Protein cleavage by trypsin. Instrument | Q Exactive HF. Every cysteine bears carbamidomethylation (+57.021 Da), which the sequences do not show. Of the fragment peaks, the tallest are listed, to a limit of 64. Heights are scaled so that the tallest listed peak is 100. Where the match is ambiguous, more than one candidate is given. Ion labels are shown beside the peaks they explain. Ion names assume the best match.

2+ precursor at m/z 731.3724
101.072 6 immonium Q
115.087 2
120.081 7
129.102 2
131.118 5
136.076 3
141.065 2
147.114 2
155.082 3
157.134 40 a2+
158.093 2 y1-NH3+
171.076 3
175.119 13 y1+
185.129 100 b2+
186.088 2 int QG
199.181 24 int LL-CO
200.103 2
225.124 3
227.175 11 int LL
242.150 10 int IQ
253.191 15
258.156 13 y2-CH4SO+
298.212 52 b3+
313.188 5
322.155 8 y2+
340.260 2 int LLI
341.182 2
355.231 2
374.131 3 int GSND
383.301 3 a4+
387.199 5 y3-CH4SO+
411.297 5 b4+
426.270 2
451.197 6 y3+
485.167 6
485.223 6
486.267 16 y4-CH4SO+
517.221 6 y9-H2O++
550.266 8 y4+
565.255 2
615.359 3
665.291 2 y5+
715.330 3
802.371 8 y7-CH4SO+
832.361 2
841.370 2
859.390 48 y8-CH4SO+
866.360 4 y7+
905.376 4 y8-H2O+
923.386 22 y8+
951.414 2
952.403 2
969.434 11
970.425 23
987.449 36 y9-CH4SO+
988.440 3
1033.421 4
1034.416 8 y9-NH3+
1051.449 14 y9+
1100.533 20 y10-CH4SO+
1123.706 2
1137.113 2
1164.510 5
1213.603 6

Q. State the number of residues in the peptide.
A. Peptide length = 13 residues.

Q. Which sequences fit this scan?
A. ALLIQGSNDVEM(+15.99)R [0.99]